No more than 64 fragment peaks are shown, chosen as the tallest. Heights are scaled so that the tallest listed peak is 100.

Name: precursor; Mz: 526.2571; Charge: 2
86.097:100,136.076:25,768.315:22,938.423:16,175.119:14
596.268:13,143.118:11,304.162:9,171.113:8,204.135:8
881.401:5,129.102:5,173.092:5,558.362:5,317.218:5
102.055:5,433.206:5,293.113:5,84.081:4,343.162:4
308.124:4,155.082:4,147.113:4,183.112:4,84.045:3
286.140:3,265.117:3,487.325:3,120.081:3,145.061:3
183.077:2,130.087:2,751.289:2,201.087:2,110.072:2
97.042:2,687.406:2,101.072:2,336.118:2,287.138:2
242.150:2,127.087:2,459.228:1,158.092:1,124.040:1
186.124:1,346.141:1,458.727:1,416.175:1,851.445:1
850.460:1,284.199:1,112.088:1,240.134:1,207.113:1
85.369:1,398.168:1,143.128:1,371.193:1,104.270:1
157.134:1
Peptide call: LGLD(+57.02)YEER (probable, 90%)
Mods: carbamidomethylation on D4
Molecular formula: C45H70N12O17
Calculated monoisotopic mass: 1050.4982 Da
Precursor error: +1.4 ppm
Share of listed intensity explained: 75%
Bond coverage: 7 of 7
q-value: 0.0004
Protein's organism: Homo sapiens
Fragment ions:
imm. E-H2O	84.045
imm. L/I	86.097
imm. E	102.055
imm. R-NH3	112.088
imm. Y	136.076
a2	143.118
y1-NH3	158.092
b2	171.113
y1	175.119
internal-YE-CO	265.117
b3	284.199
internal-LD(+57.02)	286.140
y2-NH3	287.138
internal-YE	293.113
y2	304.162
internal-D(+57.02)Y-CO	308.124
internal-D(+57.02)Y	336.118
internal-GLD(+57.02)	343.162
y3-NH3	416.175
y3	433.206
y4	596.268
y5-NH3	751.289
y5	768.315
y6	881.401
y7	938.423

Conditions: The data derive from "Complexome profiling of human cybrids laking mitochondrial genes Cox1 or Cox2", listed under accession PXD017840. Source organism: Homo sapiens. Recorded for this sample: run type: fraction series; strain: 143B osteosarcoma-derived cybrid; genotype: lacking mitochondrial MT-CO1 (Cox1); extract: blue-native gel slice, in-gel tryptic digest; fraction: 37. Cleavage enzyme: trypsin. Fragmentation: HCD; instrument: Q Exactive.